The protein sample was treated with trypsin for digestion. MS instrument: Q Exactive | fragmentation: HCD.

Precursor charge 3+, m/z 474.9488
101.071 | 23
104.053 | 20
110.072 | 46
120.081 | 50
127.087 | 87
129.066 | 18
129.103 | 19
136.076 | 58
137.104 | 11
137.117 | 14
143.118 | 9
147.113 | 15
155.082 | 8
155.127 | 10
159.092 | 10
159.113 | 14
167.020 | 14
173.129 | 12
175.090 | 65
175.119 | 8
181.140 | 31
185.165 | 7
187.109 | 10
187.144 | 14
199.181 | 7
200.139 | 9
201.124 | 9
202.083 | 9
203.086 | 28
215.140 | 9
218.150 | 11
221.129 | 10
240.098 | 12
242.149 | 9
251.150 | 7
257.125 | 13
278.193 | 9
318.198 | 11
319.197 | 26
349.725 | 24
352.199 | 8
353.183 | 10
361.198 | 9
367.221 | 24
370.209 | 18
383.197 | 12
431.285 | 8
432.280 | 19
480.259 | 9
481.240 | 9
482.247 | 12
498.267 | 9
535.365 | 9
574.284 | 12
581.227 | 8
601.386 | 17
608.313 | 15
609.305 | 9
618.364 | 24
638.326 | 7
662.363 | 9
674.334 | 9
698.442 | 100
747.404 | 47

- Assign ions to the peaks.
  101.071,a1
110.072,imm(H)
181.140,y1
240.098,b2-NH3
257.125,b2
318.198,y2
349.725,y6^2
352.199,b3-H2O
353.183,b3-NH3
370.209,b3
431.285,y3
480.259,b4-H2O
481.240,b4-NH3
498.267,b4
601.386,y5
608.313,b5-H2O
609.305,b5-NH3
698.442,y6

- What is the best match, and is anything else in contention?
  1. QQLQQVPGLLHR(+6), probability 99%

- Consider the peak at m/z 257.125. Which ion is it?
  Identity of m/z 257.125: b2 - the first 2 residues (QQ), charge 1+.

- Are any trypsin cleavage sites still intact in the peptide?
  It has none.